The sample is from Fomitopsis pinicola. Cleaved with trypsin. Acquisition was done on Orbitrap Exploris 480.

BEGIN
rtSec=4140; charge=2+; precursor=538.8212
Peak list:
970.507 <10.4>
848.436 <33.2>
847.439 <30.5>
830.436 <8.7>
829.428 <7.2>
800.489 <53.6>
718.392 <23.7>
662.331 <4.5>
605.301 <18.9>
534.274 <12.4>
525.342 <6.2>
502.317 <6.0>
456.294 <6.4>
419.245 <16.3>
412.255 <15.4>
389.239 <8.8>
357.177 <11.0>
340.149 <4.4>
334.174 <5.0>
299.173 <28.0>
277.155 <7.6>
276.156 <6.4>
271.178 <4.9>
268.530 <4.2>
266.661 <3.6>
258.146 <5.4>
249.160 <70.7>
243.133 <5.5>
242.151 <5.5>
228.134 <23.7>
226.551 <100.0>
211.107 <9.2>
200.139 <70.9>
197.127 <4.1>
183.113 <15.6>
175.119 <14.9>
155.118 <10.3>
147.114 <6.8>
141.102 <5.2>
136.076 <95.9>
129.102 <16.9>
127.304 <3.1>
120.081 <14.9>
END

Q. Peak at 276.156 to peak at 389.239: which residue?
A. gap=113.083; residue=leucine or isoleucine (L/I); residue mass=113.084

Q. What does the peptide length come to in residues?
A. It has 9 residues.

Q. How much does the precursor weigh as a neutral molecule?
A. A neutral mass of 1075.628 Da follows from (m/z − 1.00728) × 2.

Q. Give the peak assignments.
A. 147.11 is y1 +K, 276.16 is y2 +E, 389.24 is y3 +L, 502.32 is y4 +I, 800.49 is y7 +GLQ, 277.16 is b2 +YI, 334.17 is b3 +G, 129.10 is y1-H2O, 258.15 is y2-H2O, 249.16 is a2, 299.17 is int(GLQ), 412.26 is int(IGLQ), 136.08 is imm Y

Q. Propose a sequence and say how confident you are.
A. YIGLQILEK [99%]

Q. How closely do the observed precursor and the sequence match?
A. The theoretical value, m/z 538.8211, yields a relative error of +0.1 ppm.

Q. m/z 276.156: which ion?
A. The peak at m/z 276.156 is the ion y2, which here means the last 2 residues (EK), charge 1+.

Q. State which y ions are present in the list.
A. y1, y2, y3, y4 and y7.